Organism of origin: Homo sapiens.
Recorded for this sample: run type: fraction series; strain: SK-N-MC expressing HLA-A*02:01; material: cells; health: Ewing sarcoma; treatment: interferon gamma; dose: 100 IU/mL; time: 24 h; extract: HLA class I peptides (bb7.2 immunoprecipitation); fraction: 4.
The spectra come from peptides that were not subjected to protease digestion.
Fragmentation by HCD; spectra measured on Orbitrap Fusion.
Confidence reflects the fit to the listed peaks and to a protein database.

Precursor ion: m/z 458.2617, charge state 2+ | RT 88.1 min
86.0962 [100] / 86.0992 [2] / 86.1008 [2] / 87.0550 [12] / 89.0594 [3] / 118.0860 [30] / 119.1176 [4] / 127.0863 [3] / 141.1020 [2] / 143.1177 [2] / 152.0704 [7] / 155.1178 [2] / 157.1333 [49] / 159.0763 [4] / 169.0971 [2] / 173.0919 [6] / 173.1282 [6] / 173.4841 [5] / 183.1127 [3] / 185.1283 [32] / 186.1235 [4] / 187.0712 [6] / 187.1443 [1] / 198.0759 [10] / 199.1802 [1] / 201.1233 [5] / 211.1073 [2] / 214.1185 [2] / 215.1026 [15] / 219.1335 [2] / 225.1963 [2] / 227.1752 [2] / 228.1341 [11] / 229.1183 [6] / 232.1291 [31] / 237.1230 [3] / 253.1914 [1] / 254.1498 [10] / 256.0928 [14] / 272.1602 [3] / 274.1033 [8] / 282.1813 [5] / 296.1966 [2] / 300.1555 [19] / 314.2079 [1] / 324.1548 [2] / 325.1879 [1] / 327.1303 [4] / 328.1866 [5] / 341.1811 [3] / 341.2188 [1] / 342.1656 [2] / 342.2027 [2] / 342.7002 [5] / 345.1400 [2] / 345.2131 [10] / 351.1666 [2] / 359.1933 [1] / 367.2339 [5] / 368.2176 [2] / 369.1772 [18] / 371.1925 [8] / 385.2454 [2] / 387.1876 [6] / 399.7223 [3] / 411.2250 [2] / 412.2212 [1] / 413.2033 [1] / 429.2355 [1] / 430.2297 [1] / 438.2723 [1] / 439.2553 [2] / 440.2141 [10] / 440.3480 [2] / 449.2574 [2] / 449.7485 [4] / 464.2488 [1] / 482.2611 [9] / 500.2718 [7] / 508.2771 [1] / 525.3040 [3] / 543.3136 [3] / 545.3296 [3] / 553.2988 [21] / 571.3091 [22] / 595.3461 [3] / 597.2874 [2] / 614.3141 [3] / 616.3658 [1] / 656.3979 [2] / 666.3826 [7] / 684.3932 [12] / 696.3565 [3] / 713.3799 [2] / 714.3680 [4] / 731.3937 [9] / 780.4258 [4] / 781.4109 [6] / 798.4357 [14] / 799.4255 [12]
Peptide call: ALDASILNV
Assignment confidence: confident
Bonds covered: 6 of 8
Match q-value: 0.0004
Source protein: Regulator of G-protein signaling 12 (RGS12, O14924)
Assignments: immonium L/I at 86.0962; a2 at 157.1333; b2 at 185.1283; y2 at 232.1291; y1 at 118.0860; b6 at 571.3091; b6-18 at 553.2988; b3 at 300.1555; y2-17 at 215.1026; DAS-18 internal at 256.0928; b8 at 798.4357; immonium N at 87.0550; b7 at 684.3932; LN internal at 228.1341; y3 at 345.2131; b5-18 at 440.2141; y7 at 731.3937; DAS internal at 274.1033; b4 at 371.1925; b7-18 at 666.3826; b8-17 at 781.4109; LD internal at 229.1183; SI-28 internal at 173.1282; LDAS internal at 387.1876; DA internal at 187.0712; SI internal at 201.1233; y3-17 at 328.1866; AS internal at 159.0763; y7-17 at 714.3680; prec-17^2 at 449.7485; b8-18 at 780.4258; SI-18 internal at 183.1127; a3 at 272.1602; y5 at 545.3296; a6 at 543.3136; y2-18 at 214.1185; ASIL internal at 385.2454; y7-18 at 713.3799; prec-18^2 at 449.2574; SIL-18 internal at 296.1966; a7 at 656.3979; IL internal at 227.1752; IL-28 internal at 199.1802; ILN internal at 341.2188; y6 at 616.3658; SIL internal at 314.2079